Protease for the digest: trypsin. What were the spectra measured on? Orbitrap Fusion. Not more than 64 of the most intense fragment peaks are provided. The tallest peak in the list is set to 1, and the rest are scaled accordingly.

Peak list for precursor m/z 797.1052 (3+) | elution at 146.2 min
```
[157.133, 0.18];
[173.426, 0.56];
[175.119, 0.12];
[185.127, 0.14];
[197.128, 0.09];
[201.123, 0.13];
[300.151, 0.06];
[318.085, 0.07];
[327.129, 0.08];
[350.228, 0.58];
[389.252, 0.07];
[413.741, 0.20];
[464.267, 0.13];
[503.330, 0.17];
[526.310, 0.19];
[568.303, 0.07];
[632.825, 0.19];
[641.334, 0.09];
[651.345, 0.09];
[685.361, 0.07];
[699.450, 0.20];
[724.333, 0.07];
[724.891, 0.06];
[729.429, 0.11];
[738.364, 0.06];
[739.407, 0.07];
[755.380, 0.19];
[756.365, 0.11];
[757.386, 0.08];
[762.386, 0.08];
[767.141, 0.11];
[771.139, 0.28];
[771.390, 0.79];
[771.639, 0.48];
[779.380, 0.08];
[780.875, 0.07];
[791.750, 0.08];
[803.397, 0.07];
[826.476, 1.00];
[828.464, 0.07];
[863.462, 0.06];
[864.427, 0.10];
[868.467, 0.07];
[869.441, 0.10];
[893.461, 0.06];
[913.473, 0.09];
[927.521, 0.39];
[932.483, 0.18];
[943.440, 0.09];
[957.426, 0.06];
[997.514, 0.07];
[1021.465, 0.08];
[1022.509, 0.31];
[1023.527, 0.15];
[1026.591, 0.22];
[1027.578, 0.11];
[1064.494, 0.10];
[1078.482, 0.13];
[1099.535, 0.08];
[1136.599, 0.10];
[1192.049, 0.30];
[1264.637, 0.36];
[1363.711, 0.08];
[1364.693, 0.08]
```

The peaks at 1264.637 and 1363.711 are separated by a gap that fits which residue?
Gap: 99.074 | Match: valine (V) | Residue mass: 99.068

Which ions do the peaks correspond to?
* 175.119 = y1
* 729.429 = y7
* 826.476 = y8
* 413.741 = y8^2
* 927.521 = y9
* 464.267 = y9^2
* 1026.591 = y10
* 201.123 = b2
* 651.345 = b6
* 893.461 = b8
* 1022.509 = b9
* 568.303 = b10^2
* 1264.637 = b11
* 632.825 = b11^2
* 1363.711 = b12

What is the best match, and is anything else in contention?
SLAEHIIEELEVVTPGVTTPVR
Posterior probability: 0.99
Other contenders: none close

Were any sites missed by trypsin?
None present.